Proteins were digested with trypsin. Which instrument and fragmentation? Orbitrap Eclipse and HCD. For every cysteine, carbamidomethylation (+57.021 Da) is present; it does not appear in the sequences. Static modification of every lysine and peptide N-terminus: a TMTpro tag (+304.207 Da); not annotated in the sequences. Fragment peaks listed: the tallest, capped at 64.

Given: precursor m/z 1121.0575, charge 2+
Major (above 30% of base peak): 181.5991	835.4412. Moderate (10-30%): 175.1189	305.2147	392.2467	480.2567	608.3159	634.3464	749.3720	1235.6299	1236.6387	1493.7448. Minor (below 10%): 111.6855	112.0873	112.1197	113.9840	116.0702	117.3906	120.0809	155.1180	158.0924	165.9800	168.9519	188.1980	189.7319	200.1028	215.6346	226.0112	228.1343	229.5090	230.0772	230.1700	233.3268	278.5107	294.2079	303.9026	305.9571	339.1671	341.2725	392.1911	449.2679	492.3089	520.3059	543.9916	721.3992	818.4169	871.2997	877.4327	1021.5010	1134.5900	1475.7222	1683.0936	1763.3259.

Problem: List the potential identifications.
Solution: SGANDQETLADNIQAFSR (99%)

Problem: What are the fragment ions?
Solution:
m/z 835.4412: y7
m/z 175.1189: y1
m/z 392.2467: b1
m/z 480.2567: y4
m/z 1236.6387: y11 M+1
m/z 749.3720: b5
m/z 305.2147: whole tag
m/z 634.3464: b4
m/z 608.3159: y5
m/z 1235.6299: y11
m/z 200.1028: internal QA
m/z 818.4169: y7-NH3
m/z 520.3059: b3
m/z 158.0924: y1-NH3
m/z 449.2679: b2
m/z 721.3992: y6
m/z 120.0809: imm(F)
m/z 228.1343: internal NI
m/z 1021.5010: y9
m/z 392.1911: y3-NH3
m/z 877.4327: b6
m/z 1475.7222: y13-NH3
m/z 492.3089: a3
m/z 1134.5900: y10
m/z 230.0772: internal ND
m/z 112.0873: imm(R-NH3)

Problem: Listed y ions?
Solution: y1, y4, y5, y6, y7, y9, y10 and y11.